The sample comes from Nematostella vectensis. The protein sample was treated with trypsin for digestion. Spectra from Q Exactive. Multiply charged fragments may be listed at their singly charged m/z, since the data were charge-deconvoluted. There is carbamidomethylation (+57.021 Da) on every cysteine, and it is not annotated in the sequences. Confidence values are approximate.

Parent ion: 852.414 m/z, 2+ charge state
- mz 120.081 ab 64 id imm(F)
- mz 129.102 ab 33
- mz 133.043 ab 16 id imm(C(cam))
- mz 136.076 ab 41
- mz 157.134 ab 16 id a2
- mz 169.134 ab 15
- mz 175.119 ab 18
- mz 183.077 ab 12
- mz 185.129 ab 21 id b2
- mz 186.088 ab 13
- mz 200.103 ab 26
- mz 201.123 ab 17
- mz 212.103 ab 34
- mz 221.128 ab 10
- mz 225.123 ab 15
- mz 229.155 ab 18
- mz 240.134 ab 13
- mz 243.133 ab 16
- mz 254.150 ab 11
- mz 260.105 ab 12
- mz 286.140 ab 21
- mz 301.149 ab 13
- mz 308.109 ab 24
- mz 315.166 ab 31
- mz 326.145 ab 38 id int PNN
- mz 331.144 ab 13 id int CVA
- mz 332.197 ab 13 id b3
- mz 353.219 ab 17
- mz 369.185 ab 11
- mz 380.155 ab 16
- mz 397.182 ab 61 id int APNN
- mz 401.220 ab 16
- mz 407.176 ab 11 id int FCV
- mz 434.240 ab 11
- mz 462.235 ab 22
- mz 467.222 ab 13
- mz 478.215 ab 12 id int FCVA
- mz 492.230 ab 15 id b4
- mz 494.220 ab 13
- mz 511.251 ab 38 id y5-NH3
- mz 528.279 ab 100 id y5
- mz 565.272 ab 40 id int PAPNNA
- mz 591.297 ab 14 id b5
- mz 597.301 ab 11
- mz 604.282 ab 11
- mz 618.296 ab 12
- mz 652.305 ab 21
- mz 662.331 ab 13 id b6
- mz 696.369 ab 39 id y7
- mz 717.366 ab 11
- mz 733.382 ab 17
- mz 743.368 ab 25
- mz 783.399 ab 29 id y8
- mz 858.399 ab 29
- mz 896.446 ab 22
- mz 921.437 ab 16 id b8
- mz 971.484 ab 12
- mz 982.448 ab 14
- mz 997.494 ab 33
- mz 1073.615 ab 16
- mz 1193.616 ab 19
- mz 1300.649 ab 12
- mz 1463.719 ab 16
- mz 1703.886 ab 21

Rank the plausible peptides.
1. ALFCVAQMSPAPNNAI (prob. 99%)

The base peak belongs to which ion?
m/z 528.279 is identified as y5, representing the last 5 residues (PNNAI), charge 1+.

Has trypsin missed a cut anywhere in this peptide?
No.

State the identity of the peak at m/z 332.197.
The peak at m/z 332.197 comes from b3, that is, the first 3 residues (ALF), charge 1+.